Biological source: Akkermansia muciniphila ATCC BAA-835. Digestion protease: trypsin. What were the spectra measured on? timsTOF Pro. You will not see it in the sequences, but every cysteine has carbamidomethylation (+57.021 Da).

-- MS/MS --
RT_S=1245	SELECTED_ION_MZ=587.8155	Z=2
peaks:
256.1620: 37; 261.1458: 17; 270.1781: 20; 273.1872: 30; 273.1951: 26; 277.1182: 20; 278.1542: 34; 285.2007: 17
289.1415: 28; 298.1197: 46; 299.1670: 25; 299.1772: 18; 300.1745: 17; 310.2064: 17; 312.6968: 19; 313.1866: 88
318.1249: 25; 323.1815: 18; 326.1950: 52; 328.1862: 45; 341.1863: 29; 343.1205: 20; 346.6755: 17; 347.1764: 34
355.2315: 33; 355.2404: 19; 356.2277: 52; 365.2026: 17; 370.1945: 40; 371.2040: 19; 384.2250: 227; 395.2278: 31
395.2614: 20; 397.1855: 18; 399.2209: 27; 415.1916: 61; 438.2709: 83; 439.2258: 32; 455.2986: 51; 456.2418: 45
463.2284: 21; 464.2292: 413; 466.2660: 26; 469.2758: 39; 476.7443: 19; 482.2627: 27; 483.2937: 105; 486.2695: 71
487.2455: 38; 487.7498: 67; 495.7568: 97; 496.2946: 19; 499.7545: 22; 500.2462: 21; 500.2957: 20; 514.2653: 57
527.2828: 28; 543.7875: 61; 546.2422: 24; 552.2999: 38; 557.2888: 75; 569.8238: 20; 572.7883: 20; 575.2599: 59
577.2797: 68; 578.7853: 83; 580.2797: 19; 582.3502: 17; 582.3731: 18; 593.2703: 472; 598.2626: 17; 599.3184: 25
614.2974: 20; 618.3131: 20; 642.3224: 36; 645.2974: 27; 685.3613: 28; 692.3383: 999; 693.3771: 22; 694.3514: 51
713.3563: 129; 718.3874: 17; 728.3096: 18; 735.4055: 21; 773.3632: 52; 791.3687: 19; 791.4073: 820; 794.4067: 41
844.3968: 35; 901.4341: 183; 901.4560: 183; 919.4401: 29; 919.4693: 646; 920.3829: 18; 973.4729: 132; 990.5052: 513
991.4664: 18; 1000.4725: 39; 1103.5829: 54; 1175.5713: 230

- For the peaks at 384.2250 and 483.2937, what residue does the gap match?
  The spacing comes out at 99.0687. That corresponds to valine (V), residue mass 99.0684.

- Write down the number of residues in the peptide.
  10 amino acid residues.

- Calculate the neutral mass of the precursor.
  Take the m/z, subtract 1.00728, multiply what remains by 2, and you get 1173.616 Da.

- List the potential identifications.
  - ALAQVVEWMK (99%)

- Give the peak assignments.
  y5+	692.34
y6+	791.41
y7+	919.47
y8+	990.51
y4+	593.27
y3+	464.23
b4+	384.23
y7-H2O+	901.46
y8-NH3+	973.47
b5+	483.29
y8++	495.76
int. LAQ	313.19
y9-NH3++	543.79
y4-H2O+	575.26
int. VVEW	514.27
y9+	1103.58
a4+	356.23
a5+	455.30
int. QVVE	456.24
int. VVE	328.19
y8-NH3++	487.25
y9++	552.30
b3+	256.16
y2+	278.15
b5-NH3+	466.27
int. WM	318.12
b6+	582.35
y5++	346.68

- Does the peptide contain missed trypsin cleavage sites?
  The peptide contains none.

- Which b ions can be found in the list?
  b3, b4, b5 and b6.